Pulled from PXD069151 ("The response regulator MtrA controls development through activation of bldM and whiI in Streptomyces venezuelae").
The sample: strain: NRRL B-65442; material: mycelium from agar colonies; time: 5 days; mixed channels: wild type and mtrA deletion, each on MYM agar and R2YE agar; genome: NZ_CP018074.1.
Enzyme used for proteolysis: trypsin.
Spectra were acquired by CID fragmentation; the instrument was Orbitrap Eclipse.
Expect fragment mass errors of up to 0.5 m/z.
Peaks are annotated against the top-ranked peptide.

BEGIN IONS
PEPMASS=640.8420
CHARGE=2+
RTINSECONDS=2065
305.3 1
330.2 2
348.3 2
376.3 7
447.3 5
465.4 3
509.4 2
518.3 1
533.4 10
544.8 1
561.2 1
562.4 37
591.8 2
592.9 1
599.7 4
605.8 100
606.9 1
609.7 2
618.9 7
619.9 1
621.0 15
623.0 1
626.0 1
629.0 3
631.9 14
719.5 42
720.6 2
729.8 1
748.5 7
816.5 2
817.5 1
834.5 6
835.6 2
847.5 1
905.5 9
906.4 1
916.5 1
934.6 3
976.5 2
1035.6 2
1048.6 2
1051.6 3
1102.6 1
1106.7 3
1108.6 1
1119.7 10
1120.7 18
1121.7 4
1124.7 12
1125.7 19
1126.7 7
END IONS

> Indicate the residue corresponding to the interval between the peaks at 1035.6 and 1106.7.
Spacing 71.1 -> alanine (A), residue mass 71.0.

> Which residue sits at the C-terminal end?
Arginine (R).

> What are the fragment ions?
- y5+, 533.4
- y7+, 719.5
- y8+, 834.5
- y9+, 905.5
- b1+, 376.3
- b2+, 447.3
- b3+, 562.4
- b5+, 748.5
- b7+, 934.6
- b8+, 1035.6
- b9+, 1106.7
- y8-H2O+, 816.5
- p-H2O++, 631.9
- y7+ 13C, 720.6
- y9+ 13C, 906.4

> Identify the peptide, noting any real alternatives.
[TMTpro]-AADGESVTAR
Match probability: 99%

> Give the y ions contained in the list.
y5, y7, y8 and y9.

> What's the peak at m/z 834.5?
For m/z 834.5, the assignment is y8+: the last 8 residues (DGESVTAR), charge 1+.